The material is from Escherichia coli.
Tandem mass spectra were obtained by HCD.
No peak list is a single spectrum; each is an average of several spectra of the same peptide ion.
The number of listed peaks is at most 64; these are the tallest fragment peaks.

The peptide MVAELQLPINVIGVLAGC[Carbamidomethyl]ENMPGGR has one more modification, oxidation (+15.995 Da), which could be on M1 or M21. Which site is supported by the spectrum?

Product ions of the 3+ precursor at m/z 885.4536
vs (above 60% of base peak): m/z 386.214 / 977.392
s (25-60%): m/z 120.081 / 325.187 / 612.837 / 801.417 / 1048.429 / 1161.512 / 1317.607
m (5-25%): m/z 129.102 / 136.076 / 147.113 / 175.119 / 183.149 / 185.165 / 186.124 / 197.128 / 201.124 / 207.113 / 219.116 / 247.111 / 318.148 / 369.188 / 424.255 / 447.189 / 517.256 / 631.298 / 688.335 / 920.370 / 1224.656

The fragment evidence, b7 at 801.417, y9 at 977.392 and y10 at 1048.429, agrees with M1 but not with M21. The residue carrying it is M1: M[Oxidation]VAELQLPINVIGVLAGC[Carbamidomethyl]ENMPGGR.

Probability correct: 0.99
Fragment ions:
977.392  y9
386.214  y4
1048.429  y10
801.417  b7
325.187  int(PIN)
1161.512  y11
1317.607  y13
175.119  y1
688.335  b6
219.116  a2
631.298  y6
424.255  int(PINV)
247.111  b2
920.370  y8
318.148  b3
447.189  b4
1224.656  b11
369.188  y4-NH3
517.256  y5